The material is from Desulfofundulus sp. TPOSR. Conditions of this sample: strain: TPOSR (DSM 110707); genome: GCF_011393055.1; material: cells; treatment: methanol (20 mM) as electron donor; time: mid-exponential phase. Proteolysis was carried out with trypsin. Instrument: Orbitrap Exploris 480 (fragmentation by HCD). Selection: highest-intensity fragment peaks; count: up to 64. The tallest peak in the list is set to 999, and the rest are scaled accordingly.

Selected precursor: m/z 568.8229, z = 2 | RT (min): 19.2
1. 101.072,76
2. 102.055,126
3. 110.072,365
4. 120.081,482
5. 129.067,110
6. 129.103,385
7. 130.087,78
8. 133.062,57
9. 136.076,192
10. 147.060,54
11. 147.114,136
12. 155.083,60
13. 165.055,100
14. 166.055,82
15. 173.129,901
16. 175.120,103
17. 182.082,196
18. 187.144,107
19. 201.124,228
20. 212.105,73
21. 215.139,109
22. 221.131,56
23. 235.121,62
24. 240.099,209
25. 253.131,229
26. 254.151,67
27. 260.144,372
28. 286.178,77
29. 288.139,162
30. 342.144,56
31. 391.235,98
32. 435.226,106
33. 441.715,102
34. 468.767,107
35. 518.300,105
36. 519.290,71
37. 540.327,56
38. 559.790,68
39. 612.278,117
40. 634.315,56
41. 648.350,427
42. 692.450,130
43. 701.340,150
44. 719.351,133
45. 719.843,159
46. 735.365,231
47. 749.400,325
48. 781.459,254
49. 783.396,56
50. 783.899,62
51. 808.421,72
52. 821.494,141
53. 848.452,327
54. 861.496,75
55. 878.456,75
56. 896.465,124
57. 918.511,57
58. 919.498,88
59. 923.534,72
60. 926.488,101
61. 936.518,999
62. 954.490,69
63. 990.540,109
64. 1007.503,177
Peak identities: 102.06 Imm-E, 129.10 y1-H2O, 130.09 y1-NH3, 136.08 Imm-Y, 147.11 y1, 173.13 a2, 201.12 b2, 468.77 y7 2+, 518.30 y8 2+, 692.45 y5, 821.49 y6, 918.51 y7-H2O, 919.50 y7-NH3, 936.52 y7, 990.54 b8
Rank 1: TVDEYRLLK [very high]
Monoisotopic mass: 1135.6237 Da
Mass error: +6.6 ppm
Intensity explained: 36%
Bonds covered: 5 of 8
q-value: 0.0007
Source protein: Iron-only hydrogenase maturation protein HydG (SAMN02745219_01259, A0A1M6ENG3)
Residues: 175-183
Observed mass: 1135.631 Da
Stretches of unproven order: Y5-L8